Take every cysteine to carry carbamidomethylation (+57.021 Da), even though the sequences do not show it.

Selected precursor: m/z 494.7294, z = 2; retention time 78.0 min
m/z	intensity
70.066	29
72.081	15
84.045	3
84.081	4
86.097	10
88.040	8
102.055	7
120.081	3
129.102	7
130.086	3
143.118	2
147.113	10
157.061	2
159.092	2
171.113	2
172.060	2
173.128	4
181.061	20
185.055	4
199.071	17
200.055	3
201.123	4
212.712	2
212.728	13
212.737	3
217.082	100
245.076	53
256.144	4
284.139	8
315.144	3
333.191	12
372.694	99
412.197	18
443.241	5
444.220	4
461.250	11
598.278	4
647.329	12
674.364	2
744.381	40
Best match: DEPWQWK
Assignment confidence: almost certain, 99%
Theoretical neutral mass: 987.4450 Da
Precursor error: -0.8 ppm
Intensity explained: 81%
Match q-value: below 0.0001
Protein match: Cytochrome c peroxidase, mitochondrial (CCP1, Q6URB0)
Species: Cryptococcus neoformans
Precursor neutral mass: 987.444 Da
Residues whose order the peaks leave open: D1-E2
Peak annotations: 147.113 (y1); 333.191 (y2); 461.250 (y3); 647.329 (y4); 744.381 (y5); 372.694 (y5^2+); 245.076 (b2); 129.102 (y1-18); 130.086 (y1-17); 443.241 (y3-18); 444.220 (y3-17); 88.040 (a1); 217.082 (a2); 256.144 (PW-28 internal); 284.139 (PW internal); 315.144 (WQ internal); 412.197 (PWQ internal); 598.278 (PWQW internal); 70.066 (imm P); 84.045 (imm E-18); 84.081 (imm K-17); 102.055 (imm E); 159.092 (imm W)

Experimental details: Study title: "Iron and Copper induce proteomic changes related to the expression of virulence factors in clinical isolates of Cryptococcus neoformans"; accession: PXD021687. The specimen is from Cryptococcus neoformans VNI. Sample details: strain: clinical isolate 2807 (VNI); material: cytoplasmic protein extract of yeast cells; medium: minimal medium. The peptides result from digestion with trypsin. Run on Q Exactive HF.